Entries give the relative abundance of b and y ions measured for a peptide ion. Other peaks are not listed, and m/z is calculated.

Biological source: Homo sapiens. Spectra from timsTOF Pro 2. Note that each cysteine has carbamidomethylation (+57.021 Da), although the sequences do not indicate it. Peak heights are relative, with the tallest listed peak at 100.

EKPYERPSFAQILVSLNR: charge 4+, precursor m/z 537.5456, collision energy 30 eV
355.20 : 24 = b3
402.25 : 40 = y3
489.28 : 84 = y4
567.78 : 22 = b9 2+
588.35 : 100 = y5
603.30 : 40 = b10 2+
647.30 : 14 = b5
667.33 : 17 = b11 2+
701.43 : 35 = y6
814.51 : 17 = y7
987.49 : 18 = b8
1333.65 : 26 = b11

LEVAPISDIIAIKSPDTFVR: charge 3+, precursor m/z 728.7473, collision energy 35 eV
243.13 : 28 = b2
342.20 : 51 = b3
413.24 : 14 = b4
475.26 : 30 = y8 2+
510.29 : 14 = b5
522.30 : 65 = y4
567.32 : 52 = y10 2+
623.38 : 52 = b6
682.41 : 34 = b13 2+
710.41 : 37 = b7
734.38 : 15 = y6
821.42 : 46 = y7
886.50 : 59 = y16 2+
922.02 : 48 = y17 2+
949.51 : 28 = y8
971.55 : 31 = y18 2+
1036.08 : 100 = y19 2+
1062.59 : 66 = y9
1133.63 : 15 = y10
1246.72 : 32 = y11

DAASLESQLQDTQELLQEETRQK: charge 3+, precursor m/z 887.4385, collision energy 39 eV
258.11 : 61 = b3
345.14 : 100 = b4
431.27 : 9 = y3
458.22 : 53 = b5
459.74 : 41 = y7 2+
516.28 : 36 = y8 2+
532.32 : 28 = y4
572.82 : 41 = y9 2+
587.27 : 76 = b6
637.34 : 41 = y10 2+
661.36 : 9 = y5
674.30 : 19 = b7
751.89 : 9 = y12 2+
790.41 : 34 = y6
802.36 : 22 = b8
809.41 : 48 = y13 2+
873.44 : 78 = y14 2+
915.44 : 49 = b9
918.46 : 20 = y7
929.98 : 75 = y15 2+
994.01 : 9 = y16 2+
1031.55 : 25 = y8
1037.52 : 69 = y17 2+
1102.05 : 78 = y18 2+
1158.59 : 46 = y19 2+
1202.10 : 34 = y20 2+
1237.62 : 19 = y21 2+
1273.67 : 9 = y10
1387.63 : 41 = b13
1401.73 : 17 = y11
1502.78 : 21 = y12

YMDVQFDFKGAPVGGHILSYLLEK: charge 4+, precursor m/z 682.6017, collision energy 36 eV
276.16 : 42 = y2
295.11 : 78 = b2
389.24 : 100 = y3
410.14 : 78 = b3
502.32 : 42 = y4
637.27 : 47 = b5
665.39 : 82 = y5
713.41 : 65 = y13 2+
752.42 : 38 = y6
777.44 : 22 = y15 2+
778.37 : 36 = b14 2+
841.49 : 89 = y16 2+
865.50 : 75 = y7
915.02 : 40 = y17 2+
972.53 : 44 = y18 2+
978.59 : 80 = y8
1302.58 : 60 = b11

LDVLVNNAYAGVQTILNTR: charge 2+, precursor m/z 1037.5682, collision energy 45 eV
276.17 : 32 = y2
328.19 : 72 = b3
390.21 : 10 = y3
441.27 : 100 = b4
503.29 : 54 = y4
540.34 : 21 = b5
616.38 : 34 = y5
717.43 : 61 = y6
768.43 : 26 = b7
839.46 : 20 = b8
845.48 : 44 = y7
1001.57 : 37 = y9
1002.53 : 28 = b9
1072.61 : 21 = y10
1073.56 : 24 = b10
1229.65 : 9 = b12
1235.67 : 62 = y11
1420.75 : 45 = y13
1534.80 : 9 = y14
1633.87 : 30 = y15

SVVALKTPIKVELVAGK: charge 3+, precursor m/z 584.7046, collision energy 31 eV
398.75 : 61 = b8 2+
422.27 : 55 = y8 2+
470.30 : 26 = b5
487.32 : 44 = y5
527.34 : 100 = y10 2+
577.86 : 13 = y11 2+
616.37 : 53 = y6
641.91 : 48 = y12 2+
699.44 : 11 = b7
715.43 : 63 = y7
783.50 : 14 = y15 2+
803.50 : 11 = b16 2+
843.53 : 25 = y8
1037.67 : 11 = b10
1053.67 : 11 = y10
1154.71 : 26 = y11

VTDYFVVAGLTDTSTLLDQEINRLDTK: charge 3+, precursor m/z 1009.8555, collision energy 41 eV
316.15 : 100 = b3
479.21 : 70 = b4
626.28 : 64 = b5
725.35 : 15 = b6
823.44 : 12 = y14 2+
824.42 : 74 = b7
873.97 : 65 = y15 2+
895.46 : 41 = b8
952.48 : 16 = b9
1038.54 : 35 = y18 2+
1067.06 : 66 = y19 2+
1102.57 : 38 = y20 2+
1152.11 : 52 = y21 2+
1201.64 : 80 = y22 2+
1275.18 : 29 = y23 2+
1356.71 : 36 = y24 2+

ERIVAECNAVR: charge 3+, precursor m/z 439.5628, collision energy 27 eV
274.19 : 12 = y2
286.15 : 41 = b2
345.22 : 5 = y3
399.24 : 100 = b3
459.27 : 46 = y4
498.30 : 32 = b4
569.34 : 55 = b5
619.30 : 6 = y5
698.38 : 34 = b6
748.34 : 5 = y6
819.38 : 12 = y7
858.41 : 19 = b7

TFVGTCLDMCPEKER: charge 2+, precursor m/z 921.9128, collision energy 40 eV
249.12 : 100 = b2
348.19 : 49 = b3
405.21 : 30 = b4
658.35 : 88 = y5
949.42 : 14 = y7
1337.56 : 14 = y10
1594.70 : 73 = y13

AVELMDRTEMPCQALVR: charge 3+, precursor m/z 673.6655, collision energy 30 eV
274.19 : 46 = y2
300.16 : 21 = b3
387.27 : 21 = y3
413.24 : 37 = b4
422.23 : 100 = y7 2+
458.31 : 53 = y4
487.75 : 39 = y8 2+
523.25 : 54 = b9 2+
544.28 : 23 = b5
552.27 : 85 = y9 2+
586.37 : 62 = y5
588.77 : 29 = b10 2+
680.84 : 89 = y11 2+
738.36 : 72 = y12 2+
746.40 : 26 = y6
803.88 : 75 = y13 2+
815.41 : 10 = b7
843.45 : 56 = y7
860.42 : 97 = y14 2+
916.46 : 10 = b8
924.94 : 78 = y15 2+
974.48 : 39 = y16 2+
974.49 : 28 = y8
1045.50 : 37 = b9
1176.54 : 35 = b10
1204.58 : 11 = y10

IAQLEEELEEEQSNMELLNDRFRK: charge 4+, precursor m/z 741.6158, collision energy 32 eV
313.19 : 100 = b3
418.23 : 28 = y6 2+
426.27 : 12 = b4
474.77 : 46 = y7 2+
531.31 : 79 = y8 2+
555.31 : 47 = b5
595.84 : 45 = y9 2+
606.38 : 70 = y4
661.36 : 91 = y10 2+
684.36 : 49 = b6
718.38 : 63 = y11 2+
761.89 : 30 = y12 2+
813.40 : 61 = b7
825.92 : 49 = y13 2+
890.44 : 66 = y14 2+
926.48 : 43 = b8
954.97 : 66 = y15 2+
1019.49 : 40 = y16 2+
1055.53 : 61 = b9
1076.03 : 12 = y17 2+
1184.57 : 11 = b10
1205.07 : 92 = y19 2+
1269.59 : 43 = y20 2+
1326.13 : 12 = y21 2+

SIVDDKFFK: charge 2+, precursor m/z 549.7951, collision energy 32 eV
201.12 : 45 = b2
294.18 : 61 = y2
441.25 : 50 = y3
569.34 : 53 = y4
684.37 : 41 = y5
799.40 : 84 = y6
805.41 : 37 = b7
898.47 : 100 = y7

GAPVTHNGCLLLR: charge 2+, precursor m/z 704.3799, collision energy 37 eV
677.34 : 77 = b7
731.42 : 25 = y6
845.47 : 55 = y7
982.53 : 52 = y8
1007.47 : 100 = b10
1083.57 : 59 = y9
1120.56 : 45 = b11

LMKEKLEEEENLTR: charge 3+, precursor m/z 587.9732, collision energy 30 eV
276.17 : 74 = y2
315.69 : 14 = b5 2+
372.23 : 41 = b6 2+
389.25 : 59 = y3
501.27 : 100 = b8 2+
502.27 : 77 = b4
503.29 : 100 = y4
565.79 : 36 = b9 2+
630.31 : 35 = b10 2+
630.36 : 68 = b5
630.83 : 84 = y10 2+
632.34 : 59 = y5
687.33 : 85 = b11 2+
695.35 : 80 = y11 2+
743.45 : 58 = b6
759.39 : 74 = y12 2+
761.38 : 14 = y6
824.91 : 30 = y13 2+
872.49 : 48 = b7
890.42 : 58 = y7
1019.46 : 19 = y8
1130.58 : 39 = b9
1132.55 : 57 = y9
1260.64 : 43 = y10
1389.69 : 65 = y11